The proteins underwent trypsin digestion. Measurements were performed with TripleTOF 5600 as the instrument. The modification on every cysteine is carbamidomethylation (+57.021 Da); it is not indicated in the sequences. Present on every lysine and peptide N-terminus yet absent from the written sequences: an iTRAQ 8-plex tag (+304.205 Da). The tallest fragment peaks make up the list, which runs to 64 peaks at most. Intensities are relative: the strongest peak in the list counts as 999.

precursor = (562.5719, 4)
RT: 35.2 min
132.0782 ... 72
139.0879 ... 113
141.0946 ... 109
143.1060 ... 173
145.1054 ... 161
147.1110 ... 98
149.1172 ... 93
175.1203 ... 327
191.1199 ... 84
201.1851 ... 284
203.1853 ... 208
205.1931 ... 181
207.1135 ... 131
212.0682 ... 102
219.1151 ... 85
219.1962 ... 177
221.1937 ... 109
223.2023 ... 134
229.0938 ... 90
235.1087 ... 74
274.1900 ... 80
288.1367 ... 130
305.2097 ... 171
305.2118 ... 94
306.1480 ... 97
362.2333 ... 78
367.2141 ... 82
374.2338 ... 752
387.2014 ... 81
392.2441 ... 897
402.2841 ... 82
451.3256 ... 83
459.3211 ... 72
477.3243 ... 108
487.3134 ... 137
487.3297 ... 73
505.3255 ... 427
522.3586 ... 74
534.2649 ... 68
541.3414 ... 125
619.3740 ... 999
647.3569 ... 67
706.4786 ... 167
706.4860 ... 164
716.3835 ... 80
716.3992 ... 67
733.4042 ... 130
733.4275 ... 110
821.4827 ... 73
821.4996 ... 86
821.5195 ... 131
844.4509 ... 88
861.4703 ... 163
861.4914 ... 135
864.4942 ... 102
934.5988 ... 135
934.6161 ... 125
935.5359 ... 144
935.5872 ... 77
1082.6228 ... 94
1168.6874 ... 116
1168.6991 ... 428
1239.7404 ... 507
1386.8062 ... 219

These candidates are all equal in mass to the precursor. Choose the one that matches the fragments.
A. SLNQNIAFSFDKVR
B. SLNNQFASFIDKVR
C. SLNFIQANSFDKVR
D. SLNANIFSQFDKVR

B
The number of matched b and y ions is 9 for A, 14 for B, 7 for C and 7 for D.

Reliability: 0.99
Peak assignments: 175.12 -> y1, 191.12 -> internal FA-CO, 207.11 -> internal SF-CO, 219.12 -> internal FA, 229.09 -> internal NN, 235.11 -> internal SF, 274.19 -> y2, 305.21 -> intact tag, 392.24 -> b1, 477.32 -> a2, 487.31 -> b2-H2O, 505.33 -> b2, 541.34 -> y6++, 619.37 -> b3, 706.49 -> y3, 716.38 -> b4-NH3, 733.40 -> b4, 821.52 -> y4, 844.45 -> b5-NH3, 861.47 -> b5, 934.60 -> y5, 1168.70 -> y7, 1239.74 -> y8, 1386.81 -> y9